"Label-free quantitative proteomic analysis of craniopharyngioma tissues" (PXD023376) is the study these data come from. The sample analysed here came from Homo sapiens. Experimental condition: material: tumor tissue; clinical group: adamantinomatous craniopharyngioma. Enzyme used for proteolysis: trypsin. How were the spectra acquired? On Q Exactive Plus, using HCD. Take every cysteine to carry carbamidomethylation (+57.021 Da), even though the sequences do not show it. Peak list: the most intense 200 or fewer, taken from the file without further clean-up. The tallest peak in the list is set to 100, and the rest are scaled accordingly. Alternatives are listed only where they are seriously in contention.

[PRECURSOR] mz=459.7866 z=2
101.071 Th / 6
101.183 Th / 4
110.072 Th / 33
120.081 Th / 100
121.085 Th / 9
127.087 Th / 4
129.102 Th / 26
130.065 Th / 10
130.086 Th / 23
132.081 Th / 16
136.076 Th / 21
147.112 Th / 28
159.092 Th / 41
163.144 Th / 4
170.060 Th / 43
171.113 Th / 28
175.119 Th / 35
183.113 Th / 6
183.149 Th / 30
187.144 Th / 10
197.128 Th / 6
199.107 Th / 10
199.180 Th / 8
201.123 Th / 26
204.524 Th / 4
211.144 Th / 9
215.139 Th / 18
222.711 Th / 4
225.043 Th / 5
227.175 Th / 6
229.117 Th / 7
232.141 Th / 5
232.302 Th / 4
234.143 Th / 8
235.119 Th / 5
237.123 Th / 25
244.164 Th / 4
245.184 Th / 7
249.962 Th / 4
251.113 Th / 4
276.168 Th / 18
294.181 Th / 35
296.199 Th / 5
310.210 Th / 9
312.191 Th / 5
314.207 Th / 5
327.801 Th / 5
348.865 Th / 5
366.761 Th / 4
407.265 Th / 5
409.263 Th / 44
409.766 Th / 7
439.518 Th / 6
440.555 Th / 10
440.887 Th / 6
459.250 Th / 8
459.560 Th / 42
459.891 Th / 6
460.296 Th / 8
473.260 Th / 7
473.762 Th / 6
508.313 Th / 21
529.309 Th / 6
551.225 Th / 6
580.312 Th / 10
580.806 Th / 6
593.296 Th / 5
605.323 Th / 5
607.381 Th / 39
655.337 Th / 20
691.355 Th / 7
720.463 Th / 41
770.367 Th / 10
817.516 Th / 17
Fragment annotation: 147.112 [y1 +K], 294.181 [y2 +F], 407.265 [y3 +L], 508.313 [y4 +T], 607.381 [y5 +V], 720.463 [y6 +L], 817.516 [y7 +P], 409.263 [y7^2], 199.107 [b2 +TP], 312.191 [b3 +L], 129.102 [y1-18], 130.086 [y1-17], 276.168 [y2-18], 171.113 [a2], 310.210 [int. PLV], 314.207 [int. LVT], 120.081 [imm. F], 121.085 [imm. F 13C], 409.766 [y7^2 13C]
ID: TPLVTLFK (almost certain, 99%)
Elemental formula: C45H75N9O11
Precursor error: +0.0 ppm
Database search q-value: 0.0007
Organism: Homo sapiens
Precursor neutral mass: 917.559 Da
Peptide ends: one end was not made by the enzyme